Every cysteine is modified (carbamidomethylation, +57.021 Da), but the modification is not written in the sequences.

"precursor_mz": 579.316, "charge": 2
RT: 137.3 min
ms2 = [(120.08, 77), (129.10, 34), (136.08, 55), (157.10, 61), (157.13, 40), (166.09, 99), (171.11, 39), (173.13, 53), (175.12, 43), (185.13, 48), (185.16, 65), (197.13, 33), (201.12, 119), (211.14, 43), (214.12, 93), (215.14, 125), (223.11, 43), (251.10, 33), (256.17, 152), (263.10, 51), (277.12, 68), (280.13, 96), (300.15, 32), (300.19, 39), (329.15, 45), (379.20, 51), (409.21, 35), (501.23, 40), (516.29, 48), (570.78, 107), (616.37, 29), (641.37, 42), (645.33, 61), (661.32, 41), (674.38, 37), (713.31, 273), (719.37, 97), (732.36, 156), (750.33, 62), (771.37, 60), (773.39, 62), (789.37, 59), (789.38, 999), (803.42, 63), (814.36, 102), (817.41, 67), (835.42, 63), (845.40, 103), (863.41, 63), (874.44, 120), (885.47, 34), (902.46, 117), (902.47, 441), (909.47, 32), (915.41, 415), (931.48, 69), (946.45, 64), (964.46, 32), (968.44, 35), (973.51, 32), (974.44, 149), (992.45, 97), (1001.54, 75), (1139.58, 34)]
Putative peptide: GVVIGSENQVR (confident)
Calculated monoisotopic mass: 1156.6200 Da | Share of listed intensity explained: 35% | Bond coverage: 7 of 10 | Measured neutral mass: 1156.617 Da | Specificity: one end was not made by the enzyme | Residues the ladder does not order: G1-V2, N8-V10
Annotated peaks: y1 at 175.12; y4 at 516.29; y5 at 645.33; y6 at 732.36; y7 at 789.38; y8 at 902.47; y9 at 1001.54; b2 at 157.10; b3 at 256.17; y7-H2O at 771.37; a2 at 129.10

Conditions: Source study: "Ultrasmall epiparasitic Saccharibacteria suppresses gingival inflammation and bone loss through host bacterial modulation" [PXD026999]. The biological material was derived from Schaalia odontolytica. Sample details: material: cell wall; medium: brain heart infusion (BHI) broth; time: 24 h growth; extract: mutanolysin-released cell wall proteins. Peptides were generated by digestion with trypsin. Spectra from Orbitrap Fusion.